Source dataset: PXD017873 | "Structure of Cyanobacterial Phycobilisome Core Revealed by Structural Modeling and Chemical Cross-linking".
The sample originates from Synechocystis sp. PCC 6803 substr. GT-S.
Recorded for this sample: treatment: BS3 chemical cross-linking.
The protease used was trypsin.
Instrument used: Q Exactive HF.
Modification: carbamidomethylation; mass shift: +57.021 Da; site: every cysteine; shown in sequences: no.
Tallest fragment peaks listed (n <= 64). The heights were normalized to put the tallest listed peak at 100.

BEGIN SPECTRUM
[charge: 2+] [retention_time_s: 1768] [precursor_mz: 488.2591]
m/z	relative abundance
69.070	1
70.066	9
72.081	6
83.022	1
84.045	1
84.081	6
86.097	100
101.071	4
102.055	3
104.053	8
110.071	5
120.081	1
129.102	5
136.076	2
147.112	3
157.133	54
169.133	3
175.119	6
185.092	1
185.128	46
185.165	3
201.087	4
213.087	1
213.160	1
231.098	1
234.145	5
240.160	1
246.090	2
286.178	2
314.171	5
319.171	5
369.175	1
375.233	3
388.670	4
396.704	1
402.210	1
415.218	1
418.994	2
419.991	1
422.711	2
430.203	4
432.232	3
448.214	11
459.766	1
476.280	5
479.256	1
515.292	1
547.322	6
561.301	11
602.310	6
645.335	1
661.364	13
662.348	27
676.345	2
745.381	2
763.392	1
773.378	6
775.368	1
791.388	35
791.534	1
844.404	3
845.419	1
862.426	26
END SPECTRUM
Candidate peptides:
- LATEEERK (0.75)
Assignments: [(84.05, "E-18 immonium"), (84.08, "K-17 immonium"), (86.10, "L/I immonium"), (102.06, "E immonium"), (129.10, "y1-18"), (147.11, "y1"), (157.13, "a2"), (185.13, "b2"), (213.09, "int TE-18"), (231.10, "int TE"), (286.18, "b3"), (415.22, "b4"), (422.71, "y7-18(2+)"), (479.26, "prec-18(2+)"), (561.30, "y4"), (773.38, "y6-18"), (791.39, "y6"), (862.43, "y7")]